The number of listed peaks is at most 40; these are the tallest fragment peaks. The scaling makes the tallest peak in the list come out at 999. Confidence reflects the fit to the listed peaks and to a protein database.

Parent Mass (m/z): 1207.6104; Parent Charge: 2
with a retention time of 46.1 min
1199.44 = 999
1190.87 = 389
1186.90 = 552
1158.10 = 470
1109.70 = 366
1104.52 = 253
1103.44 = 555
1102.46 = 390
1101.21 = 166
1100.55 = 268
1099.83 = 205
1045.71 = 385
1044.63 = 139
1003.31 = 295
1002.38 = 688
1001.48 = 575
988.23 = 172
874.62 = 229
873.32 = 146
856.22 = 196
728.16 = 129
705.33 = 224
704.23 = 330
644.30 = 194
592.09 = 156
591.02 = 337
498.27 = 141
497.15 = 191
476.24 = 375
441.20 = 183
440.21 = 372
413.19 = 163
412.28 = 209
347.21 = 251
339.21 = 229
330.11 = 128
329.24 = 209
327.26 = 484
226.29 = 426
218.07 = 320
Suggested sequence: TPQIGFTETSHITPSILDEEAK
Probability correct: 99%
Explained intensity: 50%; Bond coverage: 13 of 21; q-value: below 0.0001; Taxon: Bacillus subtilis; Precursor neutral mass: 2413.206 Da
Fragment assignments:
| m/z | ion |
|---|---|
| 218.07 | y2 |
| 327.26 | b3 |
| 329.24 | y3-H2O |
| 347.21 | y3 |
| 412.28 | a4 |
| 440.21 | b4 |
| 476.24 | y4 |
| 497.15 | b5 |
| 591.02 | y5 |
| 592.09 | y5 13C |
| 644.30 | b6 |
| 704.23 | y6 |
| 728.16 | b7-NH3 |
| 856.22 | b8-H2O or b16++ |
| 874.62 | b8 |
| 988.23 | y18++ |
| 1001.48 | y9 |
| 1044.63 | y19++ or b10-H2O |
| 1102.46 | y10 |
| 1199.44 | b11 |

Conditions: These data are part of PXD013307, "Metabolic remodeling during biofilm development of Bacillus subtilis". The sample comes from Bacillus subtilis subsp. subtilis NCIB 3610 = ATCC 6051 = DSM 10. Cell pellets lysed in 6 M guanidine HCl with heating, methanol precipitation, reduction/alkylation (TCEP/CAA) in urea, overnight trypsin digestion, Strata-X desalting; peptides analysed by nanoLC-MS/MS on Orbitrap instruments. The sample: strain: NCIB 3610; material: pellicle biofilm cells; time: 28 h. Protein cleavage by trypsin. Peptide fragmentation: HCD. MS2 resolution: low (0.5 m/z tolerance).